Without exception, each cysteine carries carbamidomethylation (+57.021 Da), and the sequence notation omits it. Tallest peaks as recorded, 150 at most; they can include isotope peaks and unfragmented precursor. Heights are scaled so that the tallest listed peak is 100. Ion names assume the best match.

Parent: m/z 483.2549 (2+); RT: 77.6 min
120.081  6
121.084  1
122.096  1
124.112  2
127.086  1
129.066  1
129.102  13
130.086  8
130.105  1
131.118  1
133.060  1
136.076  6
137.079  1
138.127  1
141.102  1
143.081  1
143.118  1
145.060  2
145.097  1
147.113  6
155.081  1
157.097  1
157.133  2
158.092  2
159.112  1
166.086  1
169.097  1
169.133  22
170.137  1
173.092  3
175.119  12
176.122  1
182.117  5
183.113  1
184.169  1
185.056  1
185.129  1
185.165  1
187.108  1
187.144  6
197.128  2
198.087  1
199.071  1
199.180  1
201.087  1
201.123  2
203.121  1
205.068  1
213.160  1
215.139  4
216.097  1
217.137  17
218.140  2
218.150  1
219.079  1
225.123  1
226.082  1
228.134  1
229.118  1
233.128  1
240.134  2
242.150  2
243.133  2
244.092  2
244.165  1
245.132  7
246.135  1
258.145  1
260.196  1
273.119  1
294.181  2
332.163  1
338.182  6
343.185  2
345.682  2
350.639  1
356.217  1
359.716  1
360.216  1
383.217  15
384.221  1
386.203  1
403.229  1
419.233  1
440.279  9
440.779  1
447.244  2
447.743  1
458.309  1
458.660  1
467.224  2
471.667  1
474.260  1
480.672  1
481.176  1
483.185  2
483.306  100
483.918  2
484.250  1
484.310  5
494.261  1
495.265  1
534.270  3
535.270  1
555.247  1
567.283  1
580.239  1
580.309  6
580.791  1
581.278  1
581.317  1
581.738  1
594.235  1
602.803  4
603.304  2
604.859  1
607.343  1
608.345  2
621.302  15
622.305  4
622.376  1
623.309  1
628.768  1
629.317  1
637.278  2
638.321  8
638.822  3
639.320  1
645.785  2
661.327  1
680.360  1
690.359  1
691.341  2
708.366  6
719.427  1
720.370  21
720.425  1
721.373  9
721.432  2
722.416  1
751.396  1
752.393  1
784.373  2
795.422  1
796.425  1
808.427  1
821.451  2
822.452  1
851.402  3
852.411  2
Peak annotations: y1 175.119 | y2 338.182 | y3 467.224 | y4 580.309 | y5 708.366 | y6 821.451 | b1 145.060 | b2 258.145 | b3 386.203 | y1-NH3 158.092 | y5-H2O 690.359 | y5-NH3 691.341 | y5-H2O++ 345.682 | b2-H2O 240.134 | imm(Y) 136.076 | imm(Y) 13C 137.079 | y1 13C 176.122 | y4 13C 581.317 | y6 13C 822.452
Possible sequences: {"[Carbamyl]-TLQLEYR": 0.85}
Modified residues: carbamylation on the N-terminus
Molecular formula: C42H68N12O14
Precursor mass error: -2.6 ppm
Matched intensity: 12%
Organism: Homo sapiens
Precursor neutral mass: 964.495 Da

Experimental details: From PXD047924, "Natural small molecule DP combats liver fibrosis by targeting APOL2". Source species: Homo sapiens. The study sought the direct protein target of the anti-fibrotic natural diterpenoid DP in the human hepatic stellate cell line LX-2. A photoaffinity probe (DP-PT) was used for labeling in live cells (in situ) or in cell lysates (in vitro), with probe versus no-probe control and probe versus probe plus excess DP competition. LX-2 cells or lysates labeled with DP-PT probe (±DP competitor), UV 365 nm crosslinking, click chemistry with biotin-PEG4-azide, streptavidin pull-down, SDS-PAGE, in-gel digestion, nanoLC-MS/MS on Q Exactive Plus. The sample: strain: LX-2; material: hepatic stellate cells (live-cell labeling); comparison: 20 µM DP-PT probe versus 20 µM DP-PT probe plus 100 µM DP. The digesting enzyme was trypsin. Fragmentation method: HCD.